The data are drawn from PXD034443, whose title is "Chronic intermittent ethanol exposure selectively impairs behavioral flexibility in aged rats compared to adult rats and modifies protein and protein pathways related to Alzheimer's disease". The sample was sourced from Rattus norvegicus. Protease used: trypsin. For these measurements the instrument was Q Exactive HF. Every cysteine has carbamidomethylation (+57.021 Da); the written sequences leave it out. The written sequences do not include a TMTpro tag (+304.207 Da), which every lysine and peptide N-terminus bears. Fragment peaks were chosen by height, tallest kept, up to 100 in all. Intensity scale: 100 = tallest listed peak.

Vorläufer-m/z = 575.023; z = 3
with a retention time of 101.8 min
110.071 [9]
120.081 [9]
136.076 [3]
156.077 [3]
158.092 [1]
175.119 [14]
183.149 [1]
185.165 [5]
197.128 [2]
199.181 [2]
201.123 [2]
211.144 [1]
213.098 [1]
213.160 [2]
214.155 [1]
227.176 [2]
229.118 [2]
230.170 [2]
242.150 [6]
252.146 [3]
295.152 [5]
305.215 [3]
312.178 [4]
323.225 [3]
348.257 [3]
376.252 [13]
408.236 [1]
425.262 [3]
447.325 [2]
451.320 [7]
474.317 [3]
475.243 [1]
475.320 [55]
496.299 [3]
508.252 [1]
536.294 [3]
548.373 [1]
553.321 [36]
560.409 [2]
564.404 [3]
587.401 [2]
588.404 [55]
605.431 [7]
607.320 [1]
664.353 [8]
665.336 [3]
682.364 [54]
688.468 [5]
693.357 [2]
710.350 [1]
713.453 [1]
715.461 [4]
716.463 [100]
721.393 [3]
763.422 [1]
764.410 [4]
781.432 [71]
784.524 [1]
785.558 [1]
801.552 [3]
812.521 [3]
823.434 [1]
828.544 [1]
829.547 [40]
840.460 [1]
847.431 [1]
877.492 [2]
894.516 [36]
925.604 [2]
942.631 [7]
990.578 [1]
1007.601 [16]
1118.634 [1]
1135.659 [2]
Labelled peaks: y(1) (175.119); y(2) (312.178); y(3) (425.262); y(4) (496.299); y(5) (553.321); y(6) (682.364); y(7) (781.432); y(8) (894.516); y(9) (1007.601); y(10) (1135.659); b(1) (376.252); b(2) (475.320); b(3) (588.404); b(4) (716.463); b(5) (829.547); b(6) (942.631); y(1)-NH3 (158.092); y(2)-NH3 (295.152); y(3)-NH3 (408.236); y(5)-NH3 (536.294); y(6)-H2O (664.353); y(6)-NH3 (665.336); y(7)-H2O (763.422); y(7)-NH3 (764.410); y(8)-NH3 (877.492); y(9)-NH3 (990.578); y(10)-NH3 (1118.634); b(5)-NH3 (812.521); b(6)-NH3 (925.604); a(1) (348.257); a(2) (447.325); a(3) (560.409); a(4) (688.468); a(5) (801.552); internal-VL-CO (185.165); internal-LL-CO (199.181); internal-VE-CO (201.123); internal-VL (213.160); internal-LQ-CO (214.155); internal-LL (227.176); internal-VE (229.118); internal-LQ (242.150); imm(H) (110.071); whole tag (305.215)
ID: AVLQLLVEGALHR [99%]
PTMs: only the fixed ones
Chemical formula: C72[13C]7H136N20[15N]2O20
Calculated mass: 1722.0477 Da
Matched intensity: 89%
Bonds covered: 12 of 12
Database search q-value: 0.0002
Organism: Rattus norvegicus